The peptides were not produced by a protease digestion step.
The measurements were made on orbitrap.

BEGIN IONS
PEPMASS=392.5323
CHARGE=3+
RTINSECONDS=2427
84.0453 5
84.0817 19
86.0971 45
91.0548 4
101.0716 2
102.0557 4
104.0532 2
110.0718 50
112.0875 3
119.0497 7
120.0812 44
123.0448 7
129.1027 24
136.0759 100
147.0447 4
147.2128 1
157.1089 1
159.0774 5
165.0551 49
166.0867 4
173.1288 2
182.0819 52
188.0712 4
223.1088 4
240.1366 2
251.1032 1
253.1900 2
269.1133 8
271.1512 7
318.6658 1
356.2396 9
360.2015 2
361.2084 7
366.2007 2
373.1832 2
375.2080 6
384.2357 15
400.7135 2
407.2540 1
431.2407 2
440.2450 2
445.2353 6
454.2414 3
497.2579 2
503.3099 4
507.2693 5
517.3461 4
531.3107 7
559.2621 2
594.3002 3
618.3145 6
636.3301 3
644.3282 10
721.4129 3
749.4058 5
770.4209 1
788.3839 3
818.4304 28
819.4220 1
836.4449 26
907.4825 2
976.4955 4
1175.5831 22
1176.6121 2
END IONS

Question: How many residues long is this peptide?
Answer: Residue count: 11.

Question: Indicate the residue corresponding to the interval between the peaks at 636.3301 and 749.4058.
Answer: The interval measures 113.0757 and matches leucine or isoleucine (L/I), residue mass 113.0841.

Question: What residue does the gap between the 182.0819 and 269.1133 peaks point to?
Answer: The gap equals 87.0314 and corresponds to serine (S), which has a residue mass of 87.0320.

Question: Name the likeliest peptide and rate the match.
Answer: HSRAPSLSASY
Confidence: secure, 99%
Close rivals: none

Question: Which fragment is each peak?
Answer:
ion	m/z
imm L/I	86.0971
imm H	110.0718
imm R-NH3	112.0875
imm Y	136.0759
int SA	159.0774
y1	182.0819
y2-H2O	251.1032
y2	269.1133
b6^2	318.6658
b7-H2O^2	366.2007
b7^2	375.2080
b9-H2O^2	445.2353
b9^2	454.2414
b6-H2O	618.3145
b6	636.3301
a7	721.4129
b7	749.4058
b8-H2O	818.4304
b8-NH3	819.4220
b8	836.4449
b9	907.4825
b10-H2O	976.4955
precursor	1175.5831

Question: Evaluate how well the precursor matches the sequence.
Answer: +1.7 ppm, based on a calculated m/z of 392.5316.

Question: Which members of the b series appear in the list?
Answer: b6, b7, b8 and b9.

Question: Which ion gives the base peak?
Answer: m/z 136.0759 is due to imm Y, that is, the immonium ion of tyrosine.

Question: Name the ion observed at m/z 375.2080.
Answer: Peak m/z 375.2080 -> b7^2: the first 7 residues (HSRAPSL), charge 2+.